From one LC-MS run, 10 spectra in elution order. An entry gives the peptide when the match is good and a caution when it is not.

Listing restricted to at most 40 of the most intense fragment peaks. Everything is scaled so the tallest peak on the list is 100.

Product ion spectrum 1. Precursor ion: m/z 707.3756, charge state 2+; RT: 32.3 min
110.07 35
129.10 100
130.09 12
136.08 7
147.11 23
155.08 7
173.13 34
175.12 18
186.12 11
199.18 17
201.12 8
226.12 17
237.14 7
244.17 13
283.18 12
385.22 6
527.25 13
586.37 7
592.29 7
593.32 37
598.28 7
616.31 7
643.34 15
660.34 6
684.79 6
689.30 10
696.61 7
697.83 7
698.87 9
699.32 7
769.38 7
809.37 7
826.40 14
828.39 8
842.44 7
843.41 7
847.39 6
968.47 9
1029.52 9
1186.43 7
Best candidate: LDRANEEIAQVR
How sure: 0.90
Close rivals: none
Theoretical neutral mass: 1412.7372 Da
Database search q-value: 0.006
Protein: Transforming acidic coiled-coil-containing protein 1 (Tacc1, Q6Y685)
Location: 710-721
Taxon: Mus musculus
Observed mass: 1412.737 Da
Peak annotations:
ion	m/z
y1	175.12
a2	201.12
b3	385.22
y5	586.37
y10^2	593.32
prec-NH3^2	698.87
b7	828.39
y9	1029.52

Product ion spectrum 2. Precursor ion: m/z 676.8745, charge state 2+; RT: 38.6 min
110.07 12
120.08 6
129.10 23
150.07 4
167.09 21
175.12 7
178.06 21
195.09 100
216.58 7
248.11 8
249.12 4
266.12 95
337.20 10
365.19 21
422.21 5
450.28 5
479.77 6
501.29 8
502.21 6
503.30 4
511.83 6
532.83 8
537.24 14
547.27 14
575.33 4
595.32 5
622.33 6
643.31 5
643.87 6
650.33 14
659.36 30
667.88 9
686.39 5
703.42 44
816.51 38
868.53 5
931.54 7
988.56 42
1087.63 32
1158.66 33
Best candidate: GHAVGDIPGVRFK
How sure: 0.99
Close rivals: none
Theoretical neutral mass: 1351.7361 Da
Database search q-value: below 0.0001
Protein: Small ribosomal subunit protein uS12 (Rps23, P62267)
Location: 109-121
Taxon: Mus musculus
Observed mass: 1351.734 Da
Peak annotations:
ion	m/z
immonium H	110.07
immonium F	120.08
y1-H2O	129.10
a2	167.09
b2	195.09
b3-H2O	248.11
b3	266.12
a4	337.20
b4	365.19
b5	422.21
y3	450.28
b6	537.24
a7	622.33
b7	650.33
y6	703.42
y7	816.51
y8	931.54
y9	988.56
y10	1087.63
y11	1158.66

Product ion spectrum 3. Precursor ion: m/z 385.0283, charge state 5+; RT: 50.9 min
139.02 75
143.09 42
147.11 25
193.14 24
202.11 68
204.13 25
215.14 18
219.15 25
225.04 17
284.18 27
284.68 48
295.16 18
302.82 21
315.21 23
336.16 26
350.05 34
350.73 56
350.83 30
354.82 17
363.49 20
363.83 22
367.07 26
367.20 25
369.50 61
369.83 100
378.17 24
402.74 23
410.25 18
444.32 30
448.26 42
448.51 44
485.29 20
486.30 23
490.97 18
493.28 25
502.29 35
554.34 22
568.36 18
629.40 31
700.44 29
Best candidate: LEAHIRVPSFAAGRVIGK
How sure: 0.90
Close rivals: none
Theoretical neutral mass: 1920.1057 Da
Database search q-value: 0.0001
Protein: Insulin-like growth factor 2 mRNA-binding protein 3 (Igf2bp3, Q9CPN8)
Location: 488-505
Taxon: Mus musculus
Observed mass: 1920.105 Da
Peak annotations:
ion	m/z
y1	147.11
y2	204.13
a2	215.14
y6^2	315.21
y7^2	350.73
b7^2	410.25
y14^3	490.97
b9-H2O^2	493.28
b9^2	502.29
y6	629.40
y7	700.44

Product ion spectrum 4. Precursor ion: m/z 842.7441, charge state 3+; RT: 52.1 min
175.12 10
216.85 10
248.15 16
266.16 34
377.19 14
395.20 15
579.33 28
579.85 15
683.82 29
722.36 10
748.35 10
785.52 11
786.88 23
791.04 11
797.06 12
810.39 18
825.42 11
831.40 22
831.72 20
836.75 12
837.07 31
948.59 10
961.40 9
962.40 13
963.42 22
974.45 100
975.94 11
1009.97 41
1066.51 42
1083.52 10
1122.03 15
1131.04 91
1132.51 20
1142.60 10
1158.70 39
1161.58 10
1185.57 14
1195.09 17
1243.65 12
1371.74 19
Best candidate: HKELAPYDENWFYTRAASTAR
How sure: 0.90
Close rivals: none
Theoretical neutral mass: 2525.2088 Da
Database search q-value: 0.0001
Protein: Small ribosomal subunit protein eS19 (Rps19, Q9CZX8)
Location: 42-62
Taxon: Mus musculus
Observed mass: 2525.210 Da
Peak annotations:
ion	m/z
y1	175.12
b2-H2O	248.15
b2	266.16
b3-H2O	377.19
b3	395.20
b5	579.33
y12^2	722.36
y13^2	786.88
y20^3	797.06
prec-H2O^3	836.75
prec-NH3^3	837.07
y16^2	974.45
y17^2	1009.97
y18^2	1066.51
b9	1083.52
y19-H2O^2	1122.03
y19^2	1131.04
y20^2	1195.09

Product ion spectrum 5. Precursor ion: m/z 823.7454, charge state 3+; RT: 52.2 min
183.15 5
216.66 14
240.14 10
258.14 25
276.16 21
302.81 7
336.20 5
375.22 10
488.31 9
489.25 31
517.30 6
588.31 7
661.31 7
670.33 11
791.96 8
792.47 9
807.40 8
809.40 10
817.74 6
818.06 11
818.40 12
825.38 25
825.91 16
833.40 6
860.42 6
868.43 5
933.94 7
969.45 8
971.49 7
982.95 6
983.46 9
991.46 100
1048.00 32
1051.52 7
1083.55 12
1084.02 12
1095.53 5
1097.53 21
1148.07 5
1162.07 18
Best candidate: TTNRHRGFGFVTFESEDIVEK
How sure: 0.90
Close rivals: none
Theoretical neutral mass: 2468.2084 Da
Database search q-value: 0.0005
Protein: RNA-binding protein Musashi homolog 1 (Msi1, Q61474)
Location: 145-165
Taxon: Mus musculus
Observed mass: 2468.214 Da
Peak annotations:
ion	m/z
y2-H2O	258.14
y2	276.16
y3	375.22
y4	488.31
prec-H2O^3	817.74
prec-NH3^3	818.06
b14^2	825.91
b15-H2O^2	860.42
b16^2	933.94
b17-NH3^2	982.95
b17-NH3^2 isotope	983.46
b17^2	991.46
b18^2	1048.00
y9	1095.53
b19^2	1097.53
b20^2	1162.07

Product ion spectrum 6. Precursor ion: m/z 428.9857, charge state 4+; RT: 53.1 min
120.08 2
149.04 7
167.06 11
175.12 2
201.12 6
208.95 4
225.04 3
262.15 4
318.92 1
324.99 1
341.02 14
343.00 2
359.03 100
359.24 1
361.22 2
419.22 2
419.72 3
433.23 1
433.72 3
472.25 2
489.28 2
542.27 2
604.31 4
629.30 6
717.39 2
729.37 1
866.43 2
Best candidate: QGGLRFSHLLDQVSR
How sure: 0.90
Close rivals: none
Theoretical neutral mass: 1711.9118 Da
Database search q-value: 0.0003
Protein: Mitochondrial tRNA methylthiotransferase CDK5RAP1 (Cdk5rap1, Q8BTW8)
Location: 334-348
Taxon: Mus musculus
Observed mass: 1711.914 Da
Peak annotations:
ion	m/z
immonium F	120.08
y1	175.12
y2	262.15
y3	361.22
b8-H2O^2	433.23
b8-NH3^2	433.72
y4-NH3	472.25
y4	489.28
y5	604.31
y6	717.39
b7-NH3	729.37
b8-NH3	866.43

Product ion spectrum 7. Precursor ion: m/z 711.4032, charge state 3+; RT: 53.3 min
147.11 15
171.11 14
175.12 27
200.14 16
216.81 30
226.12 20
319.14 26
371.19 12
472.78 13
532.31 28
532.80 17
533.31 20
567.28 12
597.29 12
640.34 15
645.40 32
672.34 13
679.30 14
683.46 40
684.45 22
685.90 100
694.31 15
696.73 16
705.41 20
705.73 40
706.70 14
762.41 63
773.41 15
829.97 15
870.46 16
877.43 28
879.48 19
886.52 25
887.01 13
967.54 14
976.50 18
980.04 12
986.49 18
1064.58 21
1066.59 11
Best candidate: FGRIINSRVLVDQTTGLSR
How sure: 0.99
Close rivals: none
Theoretical neutral mass: 2131.1862 Da
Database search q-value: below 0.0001
Protein: ELAV-like protein 1 (Elavl1, P70372)
Location: 129-147
Taxon: Mus musculus
Observed mass: 2131.188 Da
Peak annotations:
ion	m/z
int(GL)	171.11
y1	175.12
b8^2	472.78
y5	533.31
b12^2	685.90
prec-H2O^3	705.41
prec-NH3^3	705.73
y7	762.41
y14^2	773.41
y15^2	829.97
y8	877.43
b16^2	879.48
y16^2	886.52
y9	976.50

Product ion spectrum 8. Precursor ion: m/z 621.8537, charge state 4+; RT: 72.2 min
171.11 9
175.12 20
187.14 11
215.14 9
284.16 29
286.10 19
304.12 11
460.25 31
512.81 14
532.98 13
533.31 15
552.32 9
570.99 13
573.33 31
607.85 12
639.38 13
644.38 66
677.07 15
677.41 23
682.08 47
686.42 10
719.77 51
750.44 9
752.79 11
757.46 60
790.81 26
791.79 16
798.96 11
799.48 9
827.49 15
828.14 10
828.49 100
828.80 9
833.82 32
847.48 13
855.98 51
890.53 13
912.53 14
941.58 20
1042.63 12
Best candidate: LPTTTFIGGPENTLSLREIIRR
How sure: 0.90
Close rivals: none
Theoretical neutral mass: 2483.3860 Da
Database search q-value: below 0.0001
Protein: 2-oxoglutarate dehydrogenase-like, mitochondrial (Ogdhl, E9Q7L0)
Location: 194-215
Taxon: Mus musculus
Observed mass: 2483.386 Da
Peak annotations:
ion	m/z
y1	175.12
y13^3	532.98
y13^3 isotope	533.31
y15^3	570.99
y11-NH3^2	677.41
y5	686.42
y12^2	750.44
y13^2	798.96
y14^2	827.49
prec^3	828.80
y15-NH3^2	847.48
y15^2	855.98
y16^2	912.53
y8	1042.63
Likely interfering peptide: LSTIALALGVER (2+, m/z 621.87): y4 460.25, y5 573.33, y6 644.38, y7 757.46, y8 828.49, y9 941.58

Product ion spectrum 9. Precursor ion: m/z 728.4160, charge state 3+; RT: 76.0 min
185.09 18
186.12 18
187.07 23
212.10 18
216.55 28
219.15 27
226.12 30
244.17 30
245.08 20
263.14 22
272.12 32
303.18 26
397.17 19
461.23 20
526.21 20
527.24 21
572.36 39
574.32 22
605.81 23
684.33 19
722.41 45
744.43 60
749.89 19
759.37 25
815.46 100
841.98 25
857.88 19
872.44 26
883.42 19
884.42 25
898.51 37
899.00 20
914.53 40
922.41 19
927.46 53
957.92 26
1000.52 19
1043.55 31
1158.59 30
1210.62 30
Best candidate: EAAVLLQAEDRLRYALVPR
How sure: 0.60
Close rivals: none
Observed mass: 2182.226 Da
Peak annotations:
ion	m/z
y3^2	186.12
b3	272.12
y9^2	572.36
prec-H2O^3	722.41
y14-NH3^2	841.98
y15-NH3^2	898.51
Likely interfering peptide: EGLDEVAGIINEAK (2+, m/z 729.38): b2 187.07, y4 461.23, y5 574.32, y7 744.43, y8 815.46, y9 914.53, y11 1158.59

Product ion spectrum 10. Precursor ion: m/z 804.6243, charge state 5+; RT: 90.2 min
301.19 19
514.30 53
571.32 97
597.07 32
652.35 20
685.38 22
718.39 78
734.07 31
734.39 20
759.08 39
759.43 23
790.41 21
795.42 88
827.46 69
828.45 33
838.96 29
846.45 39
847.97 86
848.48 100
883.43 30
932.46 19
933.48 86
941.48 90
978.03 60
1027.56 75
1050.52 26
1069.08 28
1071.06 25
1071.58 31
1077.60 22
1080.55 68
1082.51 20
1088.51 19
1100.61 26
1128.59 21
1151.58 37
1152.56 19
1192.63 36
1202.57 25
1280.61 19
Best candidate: VRFATHAAALSVRNLSPYVSNELLEEAFSQFGPIER
How sure: 0.90
Close rivals: none
Theoretical neutral mass: 4018.0701 Da
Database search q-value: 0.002
Protein: Splicing factor, proline- and glutamine-rich (Sfpq, Q8VIJ6)
Location: 356-391
Taxon: Mus musculus
Observed mass: 4018.085 Da
Peak annotations:
ion	m/z
y4	514.30
y5	571.32
b19^3	685.38
y6	718.39
b22^3	795.42
b16-H2O^2	838.96
y7	846.45
b16^2	847.97
b16^2 isotope	848.48
y24^3	932.46
y8	933.48
b18^2	978.03
b19^2	1027.56
y9	1080.55
y10	1151.58
b22^2	1192.63
y11	1280.61

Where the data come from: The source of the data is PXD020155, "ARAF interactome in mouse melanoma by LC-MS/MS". The sample material stems from Mus musculus. Conditions of this sample: strain: NRAS-mutated mouse melanoma cells; material: cultured melanoma cells; medium: HAM F-12 with 10% fetal bovine serum; extract: anti-ARAF immunoprecipitation, on-bead tryptic digest. Proteins were cut into peptides with trypsin. Acquisition: HCD on Q Exactive HF-X.